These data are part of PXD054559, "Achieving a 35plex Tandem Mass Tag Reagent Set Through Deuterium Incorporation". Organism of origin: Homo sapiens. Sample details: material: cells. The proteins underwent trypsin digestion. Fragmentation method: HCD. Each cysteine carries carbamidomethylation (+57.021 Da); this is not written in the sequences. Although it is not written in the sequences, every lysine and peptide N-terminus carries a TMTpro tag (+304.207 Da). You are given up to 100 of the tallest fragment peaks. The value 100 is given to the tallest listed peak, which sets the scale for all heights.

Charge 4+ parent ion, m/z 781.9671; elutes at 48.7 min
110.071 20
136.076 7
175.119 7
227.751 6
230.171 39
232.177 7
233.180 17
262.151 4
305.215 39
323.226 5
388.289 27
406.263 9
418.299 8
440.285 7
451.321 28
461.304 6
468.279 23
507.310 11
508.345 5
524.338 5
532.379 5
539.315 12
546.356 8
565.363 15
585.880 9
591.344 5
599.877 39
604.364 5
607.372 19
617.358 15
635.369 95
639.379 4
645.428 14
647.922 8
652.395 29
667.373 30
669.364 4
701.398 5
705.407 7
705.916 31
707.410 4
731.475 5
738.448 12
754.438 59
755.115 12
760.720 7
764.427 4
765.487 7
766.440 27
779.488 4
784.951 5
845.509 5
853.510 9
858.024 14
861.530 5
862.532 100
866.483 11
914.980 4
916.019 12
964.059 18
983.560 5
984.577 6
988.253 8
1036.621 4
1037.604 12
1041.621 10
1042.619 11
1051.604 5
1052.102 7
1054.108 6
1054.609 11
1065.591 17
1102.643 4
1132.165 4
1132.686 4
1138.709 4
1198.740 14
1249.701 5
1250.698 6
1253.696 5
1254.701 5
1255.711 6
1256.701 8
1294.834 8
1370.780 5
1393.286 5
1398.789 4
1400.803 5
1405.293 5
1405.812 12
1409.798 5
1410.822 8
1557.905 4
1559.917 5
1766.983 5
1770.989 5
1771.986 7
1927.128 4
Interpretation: YAQVKPDGTYVKPLSNK
Estimated probability: 99%
Formula: C119[13C]28H238N26[15N]8O38 | Theoretical neutral mass: 3123.8438 Da | Explained intensity: 52% | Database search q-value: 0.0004 | From protein: Peroxisomal acyl-coenzyme A oxidase 1 (ACOX1, Q15067) | Residues: 256-272 | Species: Homo sapiens | Order not shown by the fragments: P6-D7, G8-T9
Matched peaks: 136.076 (imm(Y)), 305.215 (cleaved tag), 440.285 (a1+), 451.321 (y1+), 468.279 (b1+), 532.379 (internal VK), 539.315 (b2+), 565.363 (y2+), 599.877 (b5++), 635.369 (y3-NH3+), 639.379 (a3+), 647.922 (y6++), 652.395 (y3+), 667.373 (b3+), 705.916 (b7++), 731.475 (internal AQVK), 738.448 (a4+), 755.115 (b12+++), 765.487 (y4+), 766.440 (b4+), 784.951 (b9++), 845.509 (y5-NH3+), 858.024 (y10++), 862.532 (y5+), 866.483 (b10++), 916.019 (b11++), 964.059 (y12++), 1132.165 (b12++), 1198.740 (b5+), 1294.834 (y6+), 1410.822 (b7+), 1927.128 (y12+)